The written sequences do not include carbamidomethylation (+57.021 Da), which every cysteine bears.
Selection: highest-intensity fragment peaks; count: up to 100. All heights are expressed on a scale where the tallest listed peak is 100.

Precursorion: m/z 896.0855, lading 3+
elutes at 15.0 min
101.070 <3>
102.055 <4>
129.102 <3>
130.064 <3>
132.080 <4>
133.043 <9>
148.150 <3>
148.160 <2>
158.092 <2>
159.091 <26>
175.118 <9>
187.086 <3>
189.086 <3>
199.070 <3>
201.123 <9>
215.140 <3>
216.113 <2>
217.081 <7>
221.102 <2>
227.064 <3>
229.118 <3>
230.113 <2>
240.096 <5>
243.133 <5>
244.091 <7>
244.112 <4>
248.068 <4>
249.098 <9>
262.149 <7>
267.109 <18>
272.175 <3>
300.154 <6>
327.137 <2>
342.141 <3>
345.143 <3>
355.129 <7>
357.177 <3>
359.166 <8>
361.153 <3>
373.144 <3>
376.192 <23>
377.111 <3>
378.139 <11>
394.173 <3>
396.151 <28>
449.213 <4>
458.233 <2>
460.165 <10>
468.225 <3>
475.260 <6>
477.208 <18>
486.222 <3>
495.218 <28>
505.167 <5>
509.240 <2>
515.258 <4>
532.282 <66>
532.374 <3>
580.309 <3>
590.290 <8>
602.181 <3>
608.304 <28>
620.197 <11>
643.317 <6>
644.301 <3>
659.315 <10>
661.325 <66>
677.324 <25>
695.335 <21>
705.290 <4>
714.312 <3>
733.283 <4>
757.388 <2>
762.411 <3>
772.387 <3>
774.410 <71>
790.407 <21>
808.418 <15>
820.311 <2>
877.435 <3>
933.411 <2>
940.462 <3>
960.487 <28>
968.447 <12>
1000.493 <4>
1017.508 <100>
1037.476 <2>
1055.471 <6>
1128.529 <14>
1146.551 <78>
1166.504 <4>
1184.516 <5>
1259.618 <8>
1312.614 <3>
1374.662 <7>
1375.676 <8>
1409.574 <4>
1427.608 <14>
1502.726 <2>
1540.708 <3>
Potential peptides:
- EHEVLSLCSEQDIEGWLEGVNSR 99%
Chemical formula: C113H176N32O42S
Error: +0.2 ppm
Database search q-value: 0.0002
Peak assignments:
ion	m/z
y1	175.12
y2	262.15
y3	376.19
y4	475.26
y5	532.28
y6	661.33
y7	774.41
y8	960.49
y9	1017.51
y10	1146.55
y12	1374.66
y13	1502.73
b2	267.11
b3	396.15
b4	495.22
b5	608.30
b6	695.34
b7	808.42
b8	968.45
b9	1055.47
b10	1184.52
b12	1427.61
b12++	714.31
y1-NH3	158.09
y3-NH3	359.17
y4-NH3	458.23
y5-NH3	515.26
y6-H2O	643.32
y6-NH3	644.30
y7-NH3	757.39
b2-H2O	249.10
b3-H2O	378.14
b4-H2O	477.21
b5-H2O	590.29
b6-H2O	677.32
b7-H2O	790.41
b9-H2O	1037.48
b10-H2O	1166.50
a1	102.06
a5	580.31
int. SE-CO	189.09
int. SE-H2O	199.07
int. LS	201.12
int. IE-CO	215.14
int. SE	217.08
int. EV	229.12
int. IE	243.13
int. QD	244.09
int. CS	248.07
int. IEG	300.15
int. QDI	357.18
int. SLC	361.15
int. CSE	377.11
int. SEQD	460.17
int. CSEQ	505.17
Q immonium	101.07
C(cam) immonium	133.04
W immonium	159.09
y12 isotope	1375.68

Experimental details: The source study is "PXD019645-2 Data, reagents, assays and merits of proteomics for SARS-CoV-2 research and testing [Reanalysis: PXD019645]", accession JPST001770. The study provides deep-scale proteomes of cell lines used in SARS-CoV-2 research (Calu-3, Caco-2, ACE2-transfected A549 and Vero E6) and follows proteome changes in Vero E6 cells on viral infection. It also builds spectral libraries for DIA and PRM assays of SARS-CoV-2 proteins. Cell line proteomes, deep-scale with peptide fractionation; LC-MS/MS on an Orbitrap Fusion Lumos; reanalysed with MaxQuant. Protease used: trypsin. Instrument: Orbitrap Fusion Lumos.